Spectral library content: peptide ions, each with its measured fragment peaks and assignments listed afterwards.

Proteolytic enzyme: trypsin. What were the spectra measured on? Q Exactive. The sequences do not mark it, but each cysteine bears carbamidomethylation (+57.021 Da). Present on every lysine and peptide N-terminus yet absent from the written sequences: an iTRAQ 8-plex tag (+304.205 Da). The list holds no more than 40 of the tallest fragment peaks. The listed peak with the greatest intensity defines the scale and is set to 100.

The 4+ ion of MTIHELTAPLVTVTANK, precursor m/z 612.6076
110.072 62 immonium H
136.075 16
141.102 16
143.101 32
147.107 17
166.101 63
173.128 44 internal VT-CO
175.118 38
183.113 28 internal VT-H2O
183.149 37 internal PL-CO
201.123 48 internal VT
201.182 46
211.144 54 internal PL
219.192 47
239.094 35
259.092 43
261.099 44
299.061 16
305.207 34
355.069 44
357.068 73
358.066 29
393.249 38
394.221 32 b4++
451.315 58 y1+
458.744 85 b5++
515.284 33 b6++
556.805 80 b7-H2O++
565.360 57 y2+
565.811 30 b7++
583.353 42
592.322 98 b8-H2O++
592.824 100 b8-H2O++ isotope
601.328 83 b8++
603.029 15
636.389 44 y3+
649.855 35 b9++
650.367 43
706.395 29 b10++
737.442 50 y4+
Conf.: 99%

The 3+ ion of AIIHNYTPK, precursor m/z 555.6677
104.053 5
110.072 100 immonium H
136.075 11 immonium Y
139.087 3
141.102 9
143.100 13
145.100 5
145.110 10
147.107 12
161.110 10
163.098 4
163.111 5
165.117 5
166.102 8
173.128 3
174.131 62
175.119 7
201.183 23
203.183 6
217.137 8
219.194 20
221.193 5
250.119 3
252.109 7 internal HN
274.687 6 y2++
305.210 11 intact tag
323.217 5
328.168 5
349.715 3
370.240 20 b4++
376.247 36 b1+
427.262 24 b5++
451.317 17 y1+
461.333 5 a2+
489.331 39 b2+
538.351 3
548.369 33 y2+
602.415 38 b3+
608.331 5
626.339 6
Conf.: 99%